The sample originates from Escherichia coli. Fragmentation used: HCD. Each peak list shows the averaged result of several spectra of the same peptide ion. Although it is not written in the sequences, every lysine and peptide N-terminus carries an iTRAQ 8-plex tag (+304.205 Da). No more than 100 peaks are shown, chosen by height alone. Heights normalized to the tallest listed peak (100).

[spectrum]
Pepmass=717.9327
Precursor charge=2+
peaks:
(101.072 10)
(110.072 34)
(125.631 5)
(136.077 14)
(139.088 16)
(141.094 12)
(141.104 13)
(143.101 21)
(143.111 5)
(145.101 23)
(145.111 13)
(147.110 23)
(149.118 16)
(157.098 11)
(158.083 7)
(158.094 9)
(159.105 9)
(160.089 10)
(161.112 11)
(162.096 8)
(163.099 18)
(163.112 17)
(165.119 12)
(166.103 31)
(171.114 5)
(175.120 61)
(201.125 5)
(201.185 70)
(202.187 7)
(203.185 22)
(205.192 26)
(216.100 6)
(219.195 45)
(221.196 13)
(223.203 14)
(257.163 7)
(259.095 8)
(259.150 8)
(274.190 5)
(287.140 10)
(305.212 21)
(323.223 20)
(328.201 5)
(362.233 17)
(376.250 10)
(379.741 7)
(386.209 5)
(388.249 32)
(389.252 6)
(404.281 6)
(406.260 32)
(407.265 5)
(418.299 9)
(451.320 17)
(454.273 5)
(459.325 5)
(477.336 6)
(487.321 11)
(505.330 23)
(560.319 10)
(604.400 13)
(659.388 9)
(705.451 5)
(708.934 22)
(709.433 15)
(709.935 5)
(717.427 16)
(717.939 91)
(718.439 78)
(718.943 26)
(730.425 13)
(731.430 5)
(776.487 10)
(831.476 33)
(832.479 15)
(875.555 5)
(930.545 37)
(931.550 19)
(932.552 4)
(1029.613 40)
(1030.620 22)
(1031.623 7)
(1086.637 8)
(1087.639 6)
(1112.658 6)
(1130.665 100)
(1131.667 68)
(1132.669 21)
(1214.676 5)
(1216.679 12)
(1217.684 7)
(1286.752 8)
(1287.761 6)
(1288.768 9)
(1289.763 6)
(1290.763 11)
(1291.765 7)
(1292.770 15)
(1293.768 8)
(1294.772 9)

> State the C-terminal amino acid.
Arginine, R.

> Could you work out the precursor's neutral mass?
The calculation (m/z − 1.00728) × 2 returns 1433.851 Da.

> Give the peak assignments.
y1+ +R at 175.120 | y2+ +V at 274.190 | y5+ +SQA at 560.319 | y6+ +V at 659.388 | y7+ +A at 730.425 | y8+ +T at 831.476 | y9+ +V at 930.545 | y10+ +V at 1029.613 | b1+ +T at 406.260 | b2+ +V at 505.330 | b3+ +V at 604.400 | b4+ +T at 705.451 | b5+ +A at 776.487 | b6+ +V at 875.555 | y1-NH3+ at 158.094 | y2-NH3+ at 257.163 | y3-NH3+ at 328.201 | b2-H2O+ at 487.321 | a2+ at 477.336 | precursor-H2O++ at 708.934 | precursor++ at 717.939 | SQA internal at 287.140 | AVSQ internal at 386.209 | immonium Q at 101.072 | tag ion at 305.212 | b1+ 13C at 407.265 | precursor-H2O++ 13C at 709.433 | precursor-H2O++ 13C2 at 709.935 | precursor++ 13C at 718.439 | precursor++ 13C2 at 718.943 | y7+ 13C at 731.430 | y8+ 13C at 832.479 | y9+ 13C at 931.550 | y9+ 13C2 at 932.552 | y10+ 13C at 1030.620 | y10+ 13C2 at 1031.623

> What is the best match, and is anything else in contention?
#1 TVVTAVSQAVR | 99%

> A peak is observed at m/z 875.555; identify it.
m/z 875.555 is labelled b6+, which refers to the first 6 residues (TVVTAV), charge 1+.